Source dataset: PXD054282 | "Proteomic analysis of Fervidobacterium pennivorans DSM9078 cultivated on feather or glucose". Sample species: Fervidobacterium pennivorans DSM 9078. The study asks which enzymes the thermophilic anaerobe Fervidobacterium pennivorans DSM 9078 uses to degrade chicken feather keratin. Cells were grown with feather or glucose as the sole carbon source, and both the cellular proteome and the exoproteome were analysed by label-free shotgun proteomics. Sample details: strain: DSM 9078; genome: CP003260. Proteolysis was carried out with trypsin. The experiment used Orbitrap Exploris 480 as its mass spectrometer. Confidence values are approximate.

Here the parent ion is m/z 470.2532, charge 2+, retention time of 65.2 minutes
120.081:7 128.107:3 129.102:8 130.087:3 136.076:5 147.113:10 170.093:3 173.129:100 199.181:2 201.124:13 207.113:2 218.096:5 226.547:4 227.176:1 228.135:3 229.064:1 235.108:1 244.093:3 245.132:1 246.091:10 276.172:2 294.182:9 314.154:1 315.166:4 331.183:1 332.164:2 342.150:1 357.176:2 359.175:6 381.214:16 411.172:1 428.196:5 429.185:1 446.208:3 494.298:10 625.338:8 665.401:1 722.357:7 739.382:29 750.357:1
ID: SLNMLSFK (confidence 99%)
Mass error: +2.5 ppm
Explained intensity: 90%
Backbone bonds with an ion: 6 of 7
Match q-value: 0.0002
Neutral mass: 938.492 Da
Residues the ladder does not order: S1-L2
Assignments:
Imm-F 120.081
y1-H2O 129.102
y1-NH3 130.087
y1 147.113
a2 173.129
b2 201.124
int SF-CO 207.113
int NM-CO 218.096
int LN 228.135
int SF 235.108
int ML 245.132
int NM 246.091
y2-H2O 276.172
y2 294.182
int MLS-H2O 314.154
b3 315.166
int MLS 332.164
int LNM 359.175
y3 381.214
b4-H2O 428.196
b4-NH3 429.185
b4 446.208
y4 494.298
y5 625.338
y6-NH3 722.357
y6 739.382